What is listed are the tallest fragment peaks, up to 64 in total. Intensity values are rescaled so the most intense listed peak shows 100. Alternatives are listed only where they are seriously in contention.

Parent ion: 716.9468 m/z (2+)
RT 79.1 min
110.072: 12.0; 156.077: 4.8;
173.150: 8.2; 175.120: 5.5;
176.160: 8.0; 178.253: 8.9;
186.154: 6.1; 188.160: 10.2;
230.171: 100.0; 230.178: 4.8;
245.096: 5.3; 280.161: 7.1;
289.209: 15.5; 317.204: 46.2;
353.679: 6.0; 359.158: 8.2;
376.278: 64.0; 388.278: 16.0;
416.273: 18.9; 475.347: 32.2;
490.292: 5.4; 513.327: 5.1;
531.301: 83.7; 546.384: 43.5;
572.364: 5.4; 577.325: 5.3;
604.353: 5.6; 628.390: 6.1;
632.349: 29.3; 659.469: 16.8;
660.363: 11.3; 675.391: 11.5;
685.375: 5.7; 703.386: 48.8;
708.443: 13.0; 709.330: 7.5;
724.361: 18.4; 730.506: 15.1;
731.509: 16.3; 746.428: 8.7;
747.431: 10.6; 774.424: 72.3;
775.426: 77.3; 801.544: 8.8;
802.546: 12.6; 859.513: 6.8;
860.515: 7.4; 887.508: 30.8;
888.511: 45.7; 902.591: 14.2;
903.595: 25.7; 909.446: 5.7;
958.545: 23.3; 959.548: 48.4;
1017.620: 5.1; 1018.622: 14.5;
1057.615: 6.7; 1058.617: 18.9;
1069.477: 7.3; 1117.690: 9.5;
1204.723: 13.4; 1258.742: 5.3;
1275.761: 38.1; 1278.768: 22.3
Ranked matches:
1. (tmt)-SVDTAAIAVK(tmt) - 99%
Formula: C58[13C]8H115N13[15N]2O19
Calculated monoisotopic mass: 1431.8703 Da
Precursor mass error: +6.1 ppm
Explained intensity: 58%
Bond coverage: 9 of 9
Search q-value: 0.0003
Labelled peaks: 376.278 y1 | 475.347 y2 | 546.384 y3 | 659.469 y4 | 730.506 y5 | 801.544 y6 | 902.591 y7 | 1017.620 y8 | 317.204 b1 | 416.273 b2 | 531.301 b3 | 632.349 b4 | 703.386 b5 | 774.424 b6 | 887.508 b7 | 958.545 b8 | 1057.615 b9 | 685.375 b5-H2O | 289.209 a1 | 388.278 a2 | 604.353 a4 | 675.391 a5 | 746.428 a6 | 859.513 a7 | 359.158 internal DTAA | 230.171 intact tag | 860.515 a7 M+1

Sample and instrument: Species of origin: Desulfitobacterium hafniense DCB-2. Experimental condition: strain: DCB-2; material: cells; extract: OFF-Gel peptide fraction; fraction: 05. The proteins underwent trypsin digestion. The instrument in this experiment was Orbitrap Fusion Lumos; ions were fragmented by HCD.